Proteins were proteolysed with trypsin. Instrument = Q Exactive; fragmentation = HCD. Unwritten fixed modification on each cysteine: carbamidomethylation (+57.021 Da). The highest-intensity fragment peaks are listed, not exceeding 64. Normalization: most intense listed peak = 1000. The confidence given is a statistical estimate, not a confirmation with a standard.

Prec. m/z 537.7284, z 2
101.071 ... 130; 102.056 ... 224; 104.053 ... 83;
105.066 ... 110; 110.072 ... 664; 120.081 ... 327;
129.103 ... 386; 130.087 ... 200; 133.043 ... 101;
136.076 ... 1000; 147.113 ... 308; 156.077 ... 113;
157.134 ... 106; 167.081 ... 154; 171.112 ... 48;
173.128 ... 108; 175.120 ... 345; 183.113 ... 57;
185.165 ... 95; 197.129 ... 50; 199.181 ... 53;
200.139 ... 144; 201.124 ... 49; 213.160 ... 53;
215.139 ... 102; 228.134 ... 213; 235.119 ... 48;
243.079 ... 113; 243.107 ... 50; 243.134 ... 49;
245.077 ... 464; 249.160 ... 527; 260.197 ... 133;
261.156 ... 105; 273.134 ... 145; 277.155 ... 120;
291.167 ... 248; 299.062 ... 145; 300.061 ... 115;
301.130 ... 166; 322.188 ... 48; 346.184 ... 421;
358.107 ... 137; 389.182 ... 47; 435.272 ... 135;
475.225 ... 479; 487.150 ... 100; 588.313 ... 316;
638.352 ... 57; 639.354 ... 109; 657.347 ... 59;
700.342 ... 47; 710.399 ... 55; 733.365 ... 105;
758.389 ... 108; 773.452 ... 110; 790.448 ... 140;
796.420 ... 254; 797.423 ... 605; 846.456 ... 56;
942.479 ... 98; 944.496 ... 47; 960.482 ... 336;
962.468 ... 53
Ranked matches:
* [-17.0265]-QMDELEGNR, confident
Monoisotopic mass: 1073.4448 Da
Mass error: -2.3 ppm
Explained intensity: 20%
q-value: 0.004
Protein match: Telomere-associated protein RIF1 (RIF1, E1C2U2)
Residues: 1940-1948
Taxon: Gallus gallus
Neutral mass: 1073.442 Da
Marked peaks: 101.07 imm(Q), 102.06 imm(E), 104.05 imm(M), 175.12 y1, 243.08 b2, 346.18 y3, 358.11 b3, 475.23 y4, 487.15 b4, 588.31 y5